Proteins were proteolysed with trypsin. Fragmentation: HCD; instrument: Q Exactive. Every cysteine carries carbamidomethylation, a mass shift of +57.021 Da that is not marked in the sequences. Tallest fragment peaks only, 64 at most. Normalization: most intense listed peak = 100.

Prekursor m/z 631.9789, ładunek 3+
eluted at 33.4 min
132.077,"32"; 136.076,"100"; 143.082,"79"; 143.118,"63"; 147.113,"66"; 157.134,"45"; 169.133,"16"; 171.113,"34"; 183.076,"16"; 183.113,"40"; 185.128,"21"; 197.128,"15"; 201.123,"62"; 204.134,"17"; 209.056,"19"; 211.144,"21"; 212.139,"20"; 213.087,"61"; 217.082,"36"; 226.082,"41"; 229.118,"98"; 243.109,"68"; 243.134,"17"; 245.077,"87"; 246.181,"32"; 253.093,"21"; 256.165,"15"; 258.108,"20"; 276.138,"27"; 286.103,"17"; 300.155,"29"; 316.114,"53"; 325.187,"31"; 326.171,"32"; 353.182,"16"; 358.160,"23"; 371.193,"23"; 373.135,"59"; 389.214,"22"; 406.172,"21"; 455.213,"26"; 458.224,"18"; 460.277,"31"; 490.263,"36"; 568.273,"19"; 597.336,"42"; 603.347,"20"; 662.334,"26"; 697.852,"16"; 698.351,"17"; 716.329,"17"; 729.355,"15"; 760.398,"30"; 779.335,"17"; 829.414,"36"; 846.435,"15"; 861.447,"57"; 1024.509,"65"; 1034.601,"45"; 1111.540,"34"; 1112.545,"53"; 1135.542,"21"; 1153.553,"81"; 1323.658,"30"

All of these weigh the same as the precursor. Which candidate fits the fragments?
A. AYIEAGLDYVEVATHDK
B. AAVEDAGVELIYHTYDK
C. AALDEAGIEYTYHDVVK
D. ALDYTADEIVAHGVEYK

C, i.e. AALDEAGIEYTYHDVVK. Matched b and y ions by option: 2 for A, 3 for B, 14 for C and 3 for D.

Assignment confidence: very strong
Fragment annotation: 147.113 -> y1, 246.181 -> y2, 460.277 -> y4, 597.336 -> y5, 760.398 -> y6, 861.447 -> y7, 1024.509 -> y8, 1153.553 -> y9, 1323.658 -> y11, 662.334 -> y11²⁺, 697.852 -> y12²⁺, 143.082 -> b2, 256.165 -> b3, 371.193 -> b4, 1135.542 -> y9-H2O, 568.273 -> y9-H2O²⁺, 353.182 -> b4-H2O, 258.108 -> int(EAG), 300.155 -> int(ALD), 316.114 -> int(DEA), 358.160 -> int(LDE), 373.135 -> int(DEAG), 136.076 -> Imm-Y, 698.351 -> y12²⁺ isotope